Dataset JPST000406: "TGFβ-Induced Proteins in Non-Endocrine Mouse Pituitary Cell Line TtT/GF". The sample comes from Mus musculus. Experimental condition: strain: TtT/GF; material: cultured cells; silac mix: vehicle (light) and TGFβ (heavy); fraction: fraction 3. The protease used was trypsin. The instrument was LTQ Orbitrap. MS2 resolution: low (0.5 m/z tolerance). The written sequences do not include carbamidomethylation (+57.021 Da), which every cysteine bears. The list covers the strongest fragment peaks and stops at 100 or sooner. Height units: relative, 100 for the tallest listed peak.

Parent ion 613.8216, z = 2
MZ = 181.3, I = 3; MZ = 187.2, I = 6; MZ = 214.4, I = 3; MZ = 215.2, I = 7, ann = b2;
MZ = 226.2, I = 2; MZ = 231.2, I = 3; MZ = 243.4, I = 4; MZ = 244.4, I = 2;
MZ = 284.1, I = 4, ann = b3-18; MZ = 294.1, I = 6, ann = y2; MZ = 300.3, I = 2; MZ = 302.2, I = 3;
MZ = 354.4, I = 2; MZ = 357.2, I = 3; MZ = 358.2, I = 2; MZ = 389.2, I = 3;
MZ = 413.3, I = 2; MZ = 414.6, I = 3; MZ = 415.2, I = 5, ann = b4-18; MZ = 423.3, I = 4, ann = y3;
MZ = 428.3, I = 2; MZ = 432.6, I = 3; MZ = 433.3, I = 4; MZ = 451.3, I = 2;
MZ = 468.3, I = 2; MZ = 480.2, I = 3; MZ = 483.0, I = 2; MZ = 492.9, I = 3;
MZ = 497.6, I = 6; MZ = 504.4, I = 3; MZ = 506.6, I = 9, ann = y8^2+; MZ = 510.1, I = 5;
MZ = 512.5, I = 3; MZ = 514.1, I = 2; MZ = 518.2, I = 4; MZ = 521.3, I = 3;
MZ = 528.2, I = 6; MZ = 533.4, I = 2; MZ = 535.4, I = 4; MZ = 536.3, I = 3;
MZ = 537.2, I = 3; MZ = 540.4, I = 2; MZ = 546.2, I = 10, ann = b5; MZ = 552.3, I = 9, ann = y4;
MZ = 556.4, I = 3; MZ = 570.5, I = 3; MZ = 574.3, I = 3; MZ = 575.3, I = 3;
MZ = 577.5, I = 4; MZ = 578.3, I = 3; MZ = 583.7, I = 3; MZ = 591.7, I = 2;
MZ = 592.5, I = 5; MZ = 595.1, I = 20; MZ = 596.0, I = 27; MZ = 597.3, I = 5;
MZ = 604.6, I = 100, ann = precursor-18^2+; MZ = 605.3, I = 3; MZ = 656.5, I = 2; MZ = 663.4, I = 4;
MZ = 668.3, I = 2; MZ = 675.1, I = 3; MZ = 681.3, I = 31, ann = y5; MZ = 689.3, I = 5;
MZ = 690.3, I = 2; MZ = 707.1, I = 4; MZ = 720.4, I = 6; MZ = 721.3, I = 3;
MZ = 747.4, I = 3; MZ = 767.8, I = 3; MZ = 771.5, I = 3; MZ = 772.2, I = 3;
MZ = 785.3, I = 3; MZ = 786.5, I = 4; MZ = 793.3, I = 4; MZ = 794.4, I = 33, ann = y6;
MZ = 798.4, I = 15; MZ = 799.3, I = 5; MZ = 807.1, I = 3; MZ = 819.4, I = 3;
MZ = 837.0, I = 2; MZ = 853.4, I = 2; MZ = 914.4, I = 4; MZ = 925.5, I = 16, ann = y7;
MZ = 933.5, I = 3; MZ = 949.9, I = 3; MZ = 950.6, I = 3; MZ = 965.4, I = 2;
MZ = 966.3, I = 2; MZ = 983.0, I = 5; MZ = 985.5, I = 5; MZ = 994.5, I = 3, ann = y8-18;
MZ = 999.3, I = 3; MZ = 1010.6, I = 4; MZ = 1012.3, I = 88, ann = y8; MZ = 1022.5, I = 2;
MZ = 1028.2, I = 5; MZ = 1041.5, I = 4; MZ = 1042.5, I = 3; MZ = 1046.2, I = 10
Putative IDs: {"TLSMIEEEIR[Label:13C(6)]": "near certain, 99%"}
Modified residues: a heavy SILAC label on R10
Elemental formula: C45[13C]6H89N13O19S
Error: -2.7 ppm
Protein match: PALM2-AKAP2 fusion protein (Pakap, O54931)
Protein positions: 934-943
Organism: Mus musculus
Neutral mass: 1225.629 Da